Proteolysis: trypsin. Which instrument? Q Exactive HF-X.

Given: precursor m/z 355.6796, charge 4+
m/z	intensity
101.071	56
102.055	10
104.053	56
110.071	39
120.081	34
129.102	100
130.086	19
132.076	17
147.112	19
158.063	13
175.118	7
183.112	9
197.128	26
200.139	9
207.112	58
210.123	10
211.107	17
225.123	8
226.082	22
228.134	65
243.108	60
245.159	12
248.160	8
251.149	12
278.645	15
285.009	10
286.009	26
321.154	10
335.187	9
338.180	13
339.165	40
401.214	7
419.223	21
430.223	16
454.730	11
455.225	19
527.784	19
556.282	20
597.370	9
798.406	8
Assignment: MSFKQELHGNTK (prob. 90%)
Elemental formula: C61H98N18O19S; Theoretical neutral mass: 1418.6976 Da; Explained intensity: 52%; Bonds covered: 9 of 11
Peak assignments:
| m/z | ion |
|---|---|
| 101.071 | imm(Q) |
| 102.055 | imm(E) |
| 104.053 | imm(M) |
| 110.071 | imm(H) |
| 120.081 | imm(F) |
| 129.102 | y1-H2O |
| 130.086 | y1-NH3 |
| 147.112 | y1 |
| 248.160 | y2 |
| 278.645 | y5(2+) |
| 335.187 | y6(2+) |
| 401.214 | y10(3+) |
| 419.223 | y4 |
| 430.223 | y11(3+) |
| 454.730 | y8-H2O(2+) |
| 455.225 | y8-NH3(2+) |
| 527.784 | y9(2+) |
| 556.282 | y5 |
| 798.406 | y7 |